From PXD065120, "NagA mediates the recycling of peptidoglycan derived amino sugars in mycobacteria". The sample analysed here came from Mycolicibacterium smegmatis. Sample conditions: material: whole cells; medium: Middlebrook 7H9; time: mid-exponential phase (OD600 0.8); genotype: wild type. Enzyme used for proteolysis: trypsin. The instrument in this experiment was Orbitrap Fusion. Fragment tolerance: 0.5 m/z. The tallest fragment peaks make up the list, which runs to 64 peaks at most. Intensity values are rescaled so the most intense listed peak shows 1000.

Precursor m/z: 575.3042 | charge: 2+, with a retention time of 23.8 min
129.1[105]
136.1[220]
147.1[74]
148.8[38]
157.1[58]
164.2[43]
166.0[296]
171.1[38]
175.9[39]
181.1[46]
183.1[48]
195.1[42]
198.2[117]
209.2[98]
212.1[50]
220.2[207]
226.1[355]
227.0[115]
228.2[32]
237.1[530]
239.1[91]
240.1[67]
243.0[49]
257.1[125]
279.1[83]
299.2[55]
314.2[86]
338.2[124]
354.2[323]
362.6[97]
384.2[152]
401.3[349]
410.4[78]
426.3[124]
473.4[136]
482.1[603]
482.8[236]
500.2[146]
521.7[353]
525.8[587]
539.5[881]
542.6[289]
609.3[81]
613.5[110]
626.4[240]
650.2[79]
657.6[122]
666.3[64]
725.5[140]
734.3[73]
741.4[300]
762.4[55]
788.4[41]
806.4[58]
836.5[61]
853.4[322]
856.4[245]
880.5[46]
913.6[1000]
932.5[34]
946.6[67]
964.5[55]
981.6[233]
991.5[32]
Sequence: VHGDQIVPER, probability 99%
Bonds covered: 7 of 9
Precursor neutral mass: 1148.594 Da
Order taken from the database: P8-R10
Peaks accounted for:
401.3 → y3 +PER
500.2 → y4 +V
613.5 → y5 +I
741.4 → y6 +Q
856.4 → y7 +D
913.6 → y8 +G
525.8 → y9++ +H
237.1 → b2 +VH
650.2 → b6
157.1 → y1-H2O
384.2 → y3-NH3
209.2 → a2